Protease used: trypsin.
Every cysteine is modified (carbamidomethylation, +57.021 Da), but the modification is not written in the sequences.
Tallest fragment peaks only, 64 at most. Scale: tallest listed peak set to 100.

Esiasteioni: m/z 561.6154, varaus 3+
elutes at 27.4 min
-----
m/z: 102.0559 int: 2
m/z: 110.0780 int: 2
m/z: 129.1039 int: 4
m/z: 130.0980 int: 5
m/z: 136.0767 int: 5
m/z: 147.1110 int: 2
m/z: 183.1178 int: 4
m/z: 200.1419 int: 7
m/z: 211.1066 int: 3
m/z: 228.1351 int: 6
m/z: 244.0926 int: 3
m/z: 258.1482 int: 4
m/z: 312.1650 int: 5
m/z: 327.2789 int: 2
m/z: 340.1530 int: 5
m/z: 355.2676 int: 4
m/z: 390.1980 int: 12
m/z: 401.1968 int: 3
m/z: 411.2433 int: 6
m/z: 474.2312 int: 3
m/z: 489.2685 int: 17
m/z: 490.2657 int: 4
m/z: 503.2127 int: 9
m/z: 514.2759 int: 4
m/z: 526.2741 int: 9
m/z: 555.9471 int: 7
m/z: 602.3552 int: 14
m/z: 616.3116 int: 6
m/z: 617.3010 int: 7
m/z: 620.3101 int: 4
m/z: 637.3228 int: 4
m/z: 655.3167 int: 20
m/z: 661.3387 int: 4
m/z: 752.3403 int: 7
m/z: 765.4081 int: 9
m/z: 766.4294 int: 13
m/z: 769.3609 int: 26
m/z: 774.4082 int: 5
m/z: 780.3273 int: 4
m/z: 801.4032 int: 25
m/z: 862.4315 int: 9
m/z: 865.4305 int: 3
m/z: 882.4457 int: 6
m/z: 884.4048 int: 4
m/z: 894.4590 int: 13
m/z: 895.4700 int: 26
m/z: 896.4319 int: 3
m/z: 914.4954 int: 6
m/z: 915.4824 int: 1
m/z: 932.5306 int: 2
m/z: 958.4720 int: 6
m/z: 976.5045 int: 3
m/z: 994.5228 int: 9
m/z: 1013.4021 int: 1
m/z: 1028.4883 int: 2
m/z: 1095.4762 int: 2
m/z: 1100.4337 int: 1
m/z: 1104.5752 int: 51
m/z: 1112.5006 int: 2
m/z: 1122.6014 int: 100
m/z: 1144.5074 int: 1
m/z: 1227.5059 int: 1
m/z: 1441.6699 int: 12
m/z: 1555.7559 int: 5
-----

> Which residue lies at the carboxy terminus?
Residue: arginine (R).

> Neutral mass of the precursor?
It is 1681.824 Da, since (m/z − 1.00728) × 3 gives that value.

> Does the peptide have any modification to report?
No, none to report.

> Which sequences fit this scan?
KLLTDDDLNEDVHR - 99%

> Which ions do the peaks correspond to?
102.0559 E immonium
327.2789 a3
355.2676 b3
401.1968 b7++
411.2433 y3
526.2741 y4
555.9471 precursor-NH3+++
655.3167 y5
752.3403 y6-NH3
769.3609 y6
801.4032 b7
865.4305 y7-NH3
882.4457 y7
914.4954 b8
1095.4762 y9-NH3
1112.5006 y9
1227.5059 y10
1441.6699 y12

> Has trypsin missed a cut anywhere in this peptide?
1 left uncut: after K1.

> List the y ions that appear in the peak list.
y3, y4, y5, y6, y7, y9, y10 and y12.

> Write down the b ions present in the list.
b3, b7 and b8.